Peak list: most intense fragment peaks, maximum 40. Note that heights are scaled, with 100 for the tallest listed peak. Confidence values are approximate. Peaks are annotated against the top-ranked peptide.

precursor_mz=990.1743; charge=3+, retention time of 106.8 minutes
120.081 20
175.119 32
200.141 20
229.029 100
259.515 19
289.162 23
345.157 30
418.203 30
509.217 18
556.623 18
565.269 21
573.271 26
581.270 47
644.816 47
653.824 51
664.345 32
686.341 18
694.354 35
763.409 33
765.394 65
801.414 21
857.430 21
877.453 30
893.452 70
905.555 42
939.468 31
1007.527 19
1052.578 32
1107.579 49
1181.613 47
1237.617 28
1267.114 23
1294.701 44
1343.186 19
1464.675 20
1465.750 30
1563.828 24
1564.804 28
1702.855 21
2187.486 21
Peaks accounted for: 175.119 is y(1) | 289.162 is y(2) | 418.203 is y(3) | 565.269 is b(5) | 581.270 is y(4) | 644.816 is b(12)-H2O^2 | 653.824 is b(12)^2 | 664.345 is b(6) | 694.354 is y(5) | 763.409 is b(7) | 765.394 is y(6) | 801.414 is b(15)-H2O^2 | 877.453 is b(8) | 893.452 is y(7) | 1107.579 is y(9) | 1563.828 is y(13)
Candidates:
1. DIQHAVVNLDNSVVDLETLQALYENR [secure, 99%]
Modifications: none | Backbone bonds with an ion: 14 of 25 | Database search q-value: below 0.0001

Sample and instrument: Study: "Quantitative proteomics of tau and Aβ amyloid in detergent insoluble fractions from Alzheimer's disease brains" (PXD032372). The sample is from Homo sapiens. Experimental condition: material: frontal cortex; clinical group: Alzheimer's disease. The peptides result from digestion with trypsin. Instrument and fragmentation method: Orbitrap Eclipse, HCD.